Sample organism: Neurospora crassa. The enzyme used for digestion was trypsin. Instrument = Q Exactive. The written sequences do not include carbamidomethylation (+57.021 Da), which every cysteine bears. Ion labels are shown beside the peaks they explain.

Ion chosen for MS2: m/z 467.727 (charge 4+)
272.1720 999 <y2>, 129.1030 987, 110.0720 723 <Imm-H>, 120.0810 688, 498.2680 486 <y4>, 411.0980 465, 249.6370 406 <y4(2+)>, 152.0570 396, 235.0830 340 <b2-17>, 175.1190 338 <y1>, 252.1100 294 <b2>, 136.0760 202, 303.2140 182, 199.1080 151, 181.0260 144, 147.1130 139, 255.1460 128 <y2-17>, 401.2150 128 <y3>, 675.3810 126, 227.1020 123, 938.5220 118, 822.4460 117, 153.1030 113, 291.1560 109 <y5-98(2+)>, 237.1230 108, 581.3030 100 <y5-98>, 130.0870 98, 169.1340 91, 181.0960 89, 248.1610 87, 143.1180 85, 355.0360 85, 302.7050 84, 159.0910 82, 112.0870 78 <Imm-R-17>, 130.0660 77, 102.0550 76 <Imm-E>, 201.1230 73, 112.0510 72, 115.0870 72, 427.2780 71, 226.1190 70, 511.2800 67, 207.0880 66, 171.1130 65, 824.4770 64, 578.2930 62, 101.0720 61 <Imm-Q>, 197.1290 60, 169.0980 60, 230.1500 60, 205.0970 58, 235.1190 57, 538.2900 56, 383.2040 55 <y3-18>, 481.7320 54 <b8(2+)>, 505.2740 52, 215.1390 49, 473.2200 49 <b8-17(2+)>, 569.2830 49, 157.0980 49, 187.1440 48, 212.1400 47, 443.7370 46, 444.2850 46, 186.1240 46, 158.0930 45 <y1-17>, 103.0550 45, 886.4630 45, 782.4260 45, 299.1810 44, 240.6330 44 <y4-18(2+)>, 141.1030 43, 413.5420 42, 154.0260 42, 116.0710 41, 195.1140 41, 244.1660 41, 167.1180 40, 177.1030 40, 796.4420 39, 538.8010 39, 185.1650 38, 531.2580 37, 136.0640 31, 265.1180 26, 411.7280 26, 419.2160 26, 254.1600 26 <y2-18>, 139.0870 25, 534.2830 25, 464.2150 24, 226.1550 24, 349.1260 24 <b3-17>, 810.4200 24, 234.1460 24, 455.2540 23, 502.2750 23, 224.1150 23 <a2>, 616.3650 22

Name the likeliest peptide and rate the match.
NHNSQRPQVKT[Phospho]PEPR
Confidence: 0.99

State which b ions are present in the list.
b2 and b8.

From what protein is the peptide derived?
Uncharacterized protein (NCU03106, Q7SFY8), residues 166 to 180.